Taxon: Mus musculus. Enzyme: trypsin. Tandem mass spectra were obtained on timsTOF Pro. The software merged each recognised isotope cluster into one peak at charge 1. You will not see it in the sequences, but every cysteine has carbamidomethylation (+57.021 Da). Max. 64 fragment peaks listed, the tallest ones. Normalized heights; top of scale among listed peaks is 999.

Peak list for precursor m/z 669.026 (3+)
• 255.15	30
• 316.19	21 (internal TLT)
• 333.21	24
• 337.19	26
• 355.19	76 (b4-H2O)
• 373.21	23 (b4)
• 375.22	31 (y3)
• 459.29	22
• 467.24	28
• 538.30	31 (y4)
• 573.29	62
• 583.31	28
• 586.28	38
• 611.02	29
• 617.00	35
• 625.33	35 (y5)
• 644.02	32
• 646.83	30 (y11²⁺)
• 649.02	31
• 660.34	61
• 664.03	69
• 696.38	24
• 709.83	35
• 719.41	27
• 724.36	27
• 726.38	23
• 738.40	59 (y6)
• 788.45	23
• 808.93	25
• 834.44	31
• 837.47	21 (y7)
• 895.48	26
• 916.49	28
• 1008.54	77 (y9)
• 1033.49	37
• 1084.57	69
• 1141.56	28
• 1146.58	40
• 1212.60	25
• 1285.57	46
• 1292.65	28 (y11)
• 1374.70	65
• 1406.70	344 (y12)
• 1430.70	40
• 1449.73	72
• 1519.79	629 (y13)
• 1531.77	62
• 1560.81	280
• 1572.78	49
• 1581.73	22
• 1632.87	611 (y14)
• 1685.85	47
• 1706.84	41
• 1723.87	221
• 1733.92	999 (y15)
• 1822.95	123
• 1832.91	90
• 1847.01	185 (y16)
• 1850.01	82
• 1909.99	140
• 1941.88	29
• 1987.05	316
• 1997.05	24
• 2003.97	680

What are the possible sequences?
{"GTLTILNFHGNVISYIDK": 0.99}

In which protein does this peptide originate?
Leucine rich repeat containing 37A (Lrrc37a, B1AWG4), residues 2392 to 2409.

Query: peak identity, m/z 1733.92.
m/z 1733.92 is y15: the last 15 residues (TILNFHGNVISYIDK), charge 1+.